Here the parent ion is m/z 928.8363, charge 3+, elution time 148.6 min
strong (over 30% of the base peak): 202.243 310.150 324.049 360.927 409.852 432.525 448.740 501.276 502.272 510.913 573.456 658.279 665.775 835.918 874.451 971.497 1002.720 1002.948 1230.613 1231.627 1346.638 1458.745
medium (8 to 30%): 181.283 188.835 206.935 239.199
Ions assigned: 502.272 y4, 971.497 y9, 1230.613 y12, 1458.745 y14, 501.276 b9++, 1231.627 y12 M+1
Best hit: KIPEAPHEVLLVLDGTTGQNAVQQAR, probability 0.60; else none of these, probability 0.40

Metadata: The sample is from Chlorobaculum tepidum TLS. Conditions of this sample: material: whole cell lysate; time: 40 hours post incubation. Digestion of the proteins employed trypsin. Fragmentation was done with HCD.